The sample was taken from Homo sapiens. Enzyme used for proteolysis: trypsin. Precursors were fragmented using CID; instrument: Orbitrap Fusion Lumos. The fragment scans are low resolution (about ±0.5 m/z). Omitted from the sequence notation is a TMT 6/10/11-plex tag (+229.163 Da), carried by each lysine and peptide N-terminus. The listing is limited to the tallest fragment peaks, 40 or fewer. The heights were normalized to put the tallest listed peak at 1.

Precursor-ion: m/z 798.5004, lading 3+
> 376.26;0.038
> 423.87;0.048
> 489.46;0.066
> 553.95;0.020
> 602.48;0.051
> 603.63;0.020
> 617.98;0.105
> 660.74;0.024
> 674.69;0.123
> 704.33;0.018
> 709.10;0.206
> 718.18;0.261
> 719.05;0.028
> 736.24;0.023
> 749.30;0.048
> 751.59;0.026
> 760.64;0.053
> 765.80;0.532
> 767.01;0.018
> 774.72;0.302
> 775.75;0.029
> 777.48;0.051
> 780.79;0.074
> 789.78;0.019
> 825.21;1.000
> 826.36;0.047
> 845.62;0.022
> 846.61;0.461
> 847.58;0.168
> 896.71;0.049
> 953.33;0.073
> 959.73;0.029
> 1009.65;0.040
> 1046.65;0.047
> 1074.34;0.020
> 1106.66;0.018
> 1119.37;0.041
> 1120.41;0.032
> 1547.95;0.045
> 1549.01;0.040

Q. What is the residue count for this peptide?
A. It contains 16 residues.

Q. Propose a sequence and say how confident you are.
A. {"FFREALLQISIPFLLK": "99%"}

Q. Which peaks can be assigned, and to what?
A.
ion	m/z
y(1)	376.26
y(2)	489.46
y(3)	602.48
y(5)	846.61
y(5)(2+)	423.87
y(6)	959.73
y(7)	1046.65
b(7)	1106.66
b(7)(2+)	553.95
b(8)(2+)	617.98
b(9)(2+)	674.69
b(10)(2+)	718.18
b(11)	1547.95
b(11)(2+)	774.72
b(13)(2+)	896.71
b(14)(2+)	953.33
b(10)-18(2+)	709.10
b(11)-18(2+)	765.80
y(3) 13C	603.63
y(5) 13C	847.58
b(11) 13C	1549.01

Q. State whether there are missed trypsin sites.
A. 1 skipped, after R3.